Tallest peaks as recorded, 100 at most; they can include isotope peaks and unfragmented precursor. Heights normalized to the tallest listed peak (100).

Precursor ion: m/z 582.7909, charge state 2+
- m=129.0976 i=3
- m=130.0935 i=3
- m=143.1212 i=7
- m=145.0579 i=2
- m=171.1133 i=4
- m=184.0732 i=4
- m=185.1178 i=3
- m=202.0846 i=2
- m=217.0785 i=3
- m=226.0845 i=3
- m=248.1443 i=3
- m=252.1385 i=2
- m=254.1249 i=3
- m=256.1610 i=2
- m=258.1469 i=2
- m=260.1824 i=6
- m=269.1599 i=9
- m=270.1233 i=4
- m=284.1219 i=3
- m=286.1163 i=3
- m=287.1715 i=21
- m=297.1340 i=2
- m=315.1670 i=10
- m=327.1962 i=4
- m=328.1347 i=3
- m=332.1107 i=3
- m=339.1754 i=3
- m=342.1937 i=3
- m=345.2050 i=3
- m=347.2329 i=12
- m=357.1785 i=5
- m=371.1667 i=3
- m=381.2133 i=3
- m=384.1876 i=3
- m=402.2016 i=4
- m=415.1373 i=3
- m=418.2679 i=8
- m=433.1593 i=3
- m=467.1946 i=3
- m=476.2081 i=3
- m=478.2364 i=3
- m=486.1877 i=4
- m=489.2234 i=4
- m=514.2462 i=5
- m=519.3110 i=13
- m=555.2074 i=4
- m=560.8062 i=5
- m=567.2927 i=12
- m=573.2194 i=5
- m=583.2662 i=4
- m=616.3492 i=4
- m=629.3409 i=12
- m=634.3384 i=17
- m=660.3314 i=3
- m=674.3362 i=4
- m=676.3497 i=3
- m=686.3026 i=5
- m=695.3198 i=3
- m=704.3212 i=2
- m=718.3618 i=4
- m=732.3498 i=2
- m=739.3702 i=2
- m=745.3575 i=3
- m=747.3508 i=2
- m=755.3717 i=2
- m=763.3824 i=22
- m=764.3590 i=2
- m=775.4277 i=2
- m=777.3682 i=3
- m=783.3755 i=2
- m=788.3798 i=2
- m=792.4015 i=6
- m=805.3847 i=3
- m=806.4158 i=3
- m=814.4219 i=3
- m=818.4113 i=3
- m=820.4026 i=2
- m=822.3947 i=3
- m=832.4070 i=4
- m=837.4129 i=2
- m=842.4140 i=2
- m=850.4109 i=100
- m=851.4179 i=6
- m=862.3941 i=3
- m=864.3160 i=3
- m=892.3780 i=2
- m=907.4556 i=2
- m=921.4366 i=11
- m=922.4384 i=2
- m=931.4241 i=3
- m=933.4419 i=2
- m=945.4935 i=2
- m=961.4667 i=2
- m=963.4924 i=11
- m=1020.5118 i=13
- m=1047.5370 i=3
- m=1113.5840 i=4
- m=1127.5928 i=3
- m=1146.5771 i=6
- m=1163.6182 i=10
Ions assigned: {"347.23": "y3 +SLK", "418.27": "y4 +A", "519.31": "y5 +T", "634.34": "y6 +D", "763.38": "y7 +E", "850.41": "y8 +S", "963.49": "y9 +L", "1020.51": "y10 +G", "145.06": "b2 +GS", "202.08": "b3 +G", "315.17": "b4 +L", "402.20": "b5 +S", "745.36": "y7-H2O", "832.41": "y8-H2O", "945.49": "y9-H2O", "184.07": "b3-H2O", "384.19": "b5-H2O", "287.17": "a4", "171.11": "internal-GL", "332.11": "internal-SED", "851.42": "y8 isotope"}
Hits:
- GSGLSEDTASLK: 0.99
Monoisotopic mass: 1163.5670 Da
Matched intensity: 48%
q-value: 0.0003
Order not shown by the fragments: G1-S2, S10-K12

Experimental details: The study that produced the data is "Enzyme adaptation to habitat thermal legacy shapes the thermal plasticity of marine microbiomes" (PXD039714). Conditions of this sample: organism: marine sediment microbial community; material: marine sediment proteome. Protease for the digest: trypsin. Data acquired on TripleTOF 5600.